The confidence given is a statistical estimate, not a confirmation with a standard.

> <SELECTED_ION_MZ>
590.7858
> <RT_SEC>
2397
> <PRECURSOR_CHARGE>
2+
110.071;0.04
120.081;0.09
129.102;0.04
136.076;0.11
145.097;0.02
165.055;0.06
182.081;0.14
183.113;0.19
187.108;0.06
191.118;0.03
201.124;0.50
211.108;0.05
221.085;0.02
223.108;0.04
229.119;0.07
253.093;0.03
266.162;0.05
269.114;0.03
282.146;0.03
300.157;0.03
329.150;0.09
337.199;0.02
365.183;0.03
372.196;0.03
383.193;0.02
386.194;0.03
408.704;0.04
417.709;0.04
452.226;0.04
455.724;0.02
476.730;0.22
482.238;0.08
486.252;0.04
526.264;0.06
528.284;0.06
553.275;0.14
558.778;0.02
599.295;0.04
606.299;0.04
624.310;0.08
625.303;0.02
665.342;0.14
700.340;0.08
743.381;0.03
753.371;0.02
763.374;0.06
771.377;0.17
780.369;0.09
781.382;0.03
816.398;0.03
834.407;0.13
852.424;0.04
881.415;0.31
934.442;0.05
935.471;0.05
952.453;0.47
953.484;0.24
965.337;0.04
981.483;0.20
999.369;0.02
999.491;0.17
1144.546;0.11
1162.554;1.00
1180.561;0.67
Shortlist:
* EVATDHKAFY (99%)
PTMs: none; Calculated monoisotopic mass: 1179.5560 Da; Precursor mass error: +0.9 ppm; Bond coverage: 9 of 9; Species: Homo sapiens
Identified fragments: 182.081 -> y1; 329.150 -> y2; 528.284 -> y4; 665.342 -> y5; 780.369 -> y6; 881.415 -> y7; 952.453 -> y8; 476.730 -> y8++; 526.264 -> y9++; 229.119 -> b2; 300.157 -> b3; 781.382 -> b7; 852.424 -> b8; 999.491 -> b9; 934.442 -> y8-H2O; 211.108 -> b2-H2O; 282.146 -> b3-H2O; 383.193 -> b4-H2O; 763.374 -> b7-H2O; 834.407 -> b8-H2O; 417.709 -> b8-H2O++; 981.483 -> b9-H2O; 201.124 -> a2; 1180.561 -> precursor; 253.093 -> int. DH; 266.162 -> int. HK; 337.199 -> int. HKA; 452.226 -> int. DHKA; 482.238 -> int. TDHK; 110.071 -> imm(H); 120.081 -> imm(F); 136.076 -> imm(Y)

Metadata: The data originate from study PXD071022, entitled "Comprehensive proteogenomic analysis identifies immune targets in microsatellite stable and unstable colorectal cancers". The analysed material came from Homo sapiens. Experimental condition: material: primary tumor tissue (colon); clinical group: colorectal adenocarcinoma; extract: HLA class I peptides (W6/32 immunoprecipitation). Which protease was used? None; the peptides were measured undigested. What were the spectra measured on? Orbitrap Ascend.